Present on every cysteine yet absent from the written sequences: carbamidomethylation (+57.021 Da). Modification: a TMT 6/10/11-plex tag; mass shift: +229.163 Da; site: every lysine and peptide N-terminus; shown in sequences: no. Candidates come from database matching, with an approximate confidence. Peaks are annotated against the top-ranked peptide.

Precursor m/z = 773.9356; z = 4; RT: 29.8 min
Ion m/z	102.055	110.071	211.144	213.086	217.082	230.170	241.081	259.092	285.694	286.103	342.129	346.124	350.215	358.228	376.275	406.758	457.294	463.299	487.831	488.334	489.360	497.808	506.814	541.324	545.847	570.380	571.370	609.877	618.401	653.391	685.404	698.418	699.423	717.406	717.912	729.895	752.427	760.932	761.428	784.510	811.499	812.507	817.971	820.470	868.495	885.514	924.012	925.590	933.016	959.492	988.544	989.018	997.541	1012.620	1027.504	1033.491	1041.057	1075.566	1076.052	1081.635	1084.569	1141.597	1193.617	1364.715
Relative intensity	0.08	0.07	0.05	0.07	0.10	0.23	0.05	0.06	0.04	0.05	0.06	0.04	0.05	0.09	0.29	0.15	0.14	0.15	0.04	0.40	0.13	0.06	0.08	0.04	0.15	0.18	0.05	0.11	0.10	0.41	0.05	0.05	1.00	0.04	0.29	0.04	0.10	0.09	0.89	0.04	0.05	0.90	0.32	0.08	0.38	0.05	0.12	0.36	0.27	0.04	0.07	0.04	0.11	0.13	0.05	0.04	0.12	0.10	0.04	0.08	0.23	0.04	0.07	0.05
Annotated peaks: y_1 (376.275), y_2 (489.360), y_3 (618.401), y_4^2 (488.334), y_5^2 (545.847), y_6^2 (609.877), y_7^2 (653.391), y_8^2 (717.912), y_9^2 (761.428), y_10^2 (817.971), y_11^2 (868.495), y_12^2 (933.016), y_13^2 (997.541), y_14^2 (1041.057), y_15^2 (1084.569), b_1 (358.228), b_2 (457.294), b_3 (570.380), b_4 (699.423), b_5 (812.507), b_6 (925.590), b_7 (1012.620), y_9-H2O^2 (752.427), y_12-H2O^2 (924.012), y_13-NH3^2 (989.018), y_15-H2O^2 (1075.566), y_15-NH3^2 (1076.052), b_8-H2O (1081.635), a_5 (784.510), int SE (217.082), int EE-H2O (241.081), int EE (259.092), int SEE (346.124), imm. E (102.055), intact tag (230.170)
Assignment: QVLEIISSEETLSESQDKEIK
Est. probability: 99%
Mods: only the fixed ones | Molecular formula: C126[13C]12H233N28[15N]3O47 | Intensity explained: 82% | Cleavages seen: 20 of 20 | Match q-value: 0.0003 | Observed mass: 3091.713 Da

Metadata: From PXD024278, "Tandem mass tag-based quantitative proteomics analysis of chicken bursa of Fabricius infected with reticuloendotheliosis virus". Sample origin: Gallus gallus. Experimental condition: strain: specific-pathogen-free chicken; material: bursa of Fabricius; fraction: 8. The digestion used trypsin. Which instrument and fragmentation? Q Exactive Plus and HCD.